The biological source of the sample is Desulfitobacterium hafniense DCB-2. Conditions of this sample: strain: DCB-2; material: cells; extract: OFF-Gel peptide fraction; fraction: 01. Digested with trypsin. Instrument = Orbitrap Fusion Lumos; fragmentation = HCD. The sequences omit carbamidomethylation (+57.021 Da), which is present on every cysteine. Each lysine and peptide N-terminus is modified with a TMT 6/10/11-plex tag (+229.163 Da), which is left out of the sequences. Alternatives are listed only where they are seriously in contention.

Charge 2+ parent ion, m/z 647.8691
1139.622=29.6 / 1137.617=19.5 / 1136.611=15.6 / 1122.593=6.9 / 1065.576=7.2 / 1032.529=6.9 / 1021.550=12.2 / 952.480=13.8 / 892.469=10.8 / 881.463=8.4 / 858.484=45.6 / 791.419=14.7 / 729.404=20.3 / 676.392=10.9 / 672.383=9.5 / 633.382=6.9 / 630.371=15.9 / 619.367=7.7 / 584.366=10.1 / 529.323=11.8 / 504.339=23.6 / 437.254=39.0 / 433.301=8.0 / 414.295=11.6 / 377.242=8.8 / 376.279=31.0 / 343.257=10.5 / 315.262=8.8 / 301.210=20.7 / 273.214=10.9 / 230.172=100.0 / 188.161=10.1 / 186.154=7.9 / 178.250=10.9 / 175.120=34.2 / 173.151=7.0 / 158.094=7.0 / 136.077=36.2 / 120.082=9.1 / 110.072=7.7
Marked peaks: [(136.077, "immonium Y"), (158.094, "y(1)-NH3"), (175.120, "y(1)"), (230.172, "cleaved tag"), (315.262, "a(1)"), (343.257, "b(1)"), (437.254, "y(3)"), (529.323, "b(3)"), (630.371, "b(4)"), (858.484, "b(6)"), (952.480, "y(8)"), (1021.550, "b(7)")]
Leading candidate: LGETIDYVR
Confidence in the match: 50%
Alternatives: LGETLDYVR (confidence 50%)
Precursor neutral mass: 1293.724 Da